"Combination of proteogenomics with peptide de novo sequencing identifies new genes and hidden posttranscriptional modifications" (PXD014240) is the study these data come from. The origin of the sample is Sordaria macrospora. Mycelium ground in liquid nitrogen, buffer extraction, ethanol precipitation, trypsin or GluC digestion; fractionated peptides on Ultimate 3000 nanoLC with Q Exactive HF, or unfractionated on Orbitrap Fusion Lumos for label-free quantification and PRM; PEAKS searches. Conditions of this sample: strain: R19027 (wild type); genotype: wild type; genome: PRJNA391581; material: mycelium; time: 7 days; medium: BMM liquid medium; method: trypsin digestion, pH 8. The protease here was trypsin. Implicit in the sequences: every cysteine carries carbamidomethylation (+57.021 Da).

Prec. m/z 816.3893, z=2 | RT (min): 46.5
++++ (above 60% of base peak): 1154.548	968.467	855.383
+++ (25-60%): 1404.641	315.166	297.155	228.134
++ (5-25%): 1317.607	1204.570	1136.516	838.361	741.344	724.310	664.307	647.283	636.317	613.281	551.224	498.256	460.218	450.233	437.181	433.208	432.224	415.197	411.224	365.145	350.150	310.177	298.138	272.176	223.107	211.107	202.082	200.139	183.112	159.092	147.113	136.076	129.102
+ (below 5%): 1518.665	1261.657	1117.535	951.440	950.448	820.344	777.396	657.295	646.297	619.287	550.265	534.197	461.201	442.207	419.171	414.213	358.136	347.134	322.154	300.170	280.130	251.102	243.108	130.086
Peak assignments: 147.113: y1, 310.177: y2, 411.224: y3, 498.256: y4, 613.281: y5, 741.344: y6, 855.383: y7, 968.467: y8, 1154.548: y9, 1317.607: y10, 1404.641: y11, 228.134: b2, 315.166: b3, 664.307: b5, 777.396: b6, 129.102: y1-H2O, 130.086: y1-NH3, 724.310: y6-NH3, 838.361: y7-NH3, 950.448: y8-H2O, 951.440: y8-NH3, 211.107: b2-NH3, 297.155: b3-H2O, 298.138: b3-NH3, 460.218: b4-H2O, 461.201: b4-NH3, 646.297: b5-H2O, 647.283: b5-NH3, 200.139: a2, 636.317: a5, 202.082: internal-NS, 223.107: internal-SY-CO, 243.108: internal-NQ, 251.102: internal-SY, 272.176: internal-WI-CO, 300.170: internal-WI, 322.154: internal-YW-CO, 347.134: internal-NSY-H2O, 350.150: internal-YW, 358.136: internal-NQD, 365.145: internal-NSY, 414.213: internal-WIN, 419.171: internal-SYW-H2O, 437.181: internal-SYW, 550.265: internal-SYWI, 551.224: internal-NSYW, 136.076: immonium Y, 159.092: immonium W
Top hit: LNSYWINQDSTYK
Reliability: very strong, 99%
Modifications: none
Share of listed intensity explained: 89%
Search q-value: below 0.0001
Protein: Ribosomal protein L15 (SMACR_02458, A0A8S8ZS62)
Termini: one end was not made by the enzyme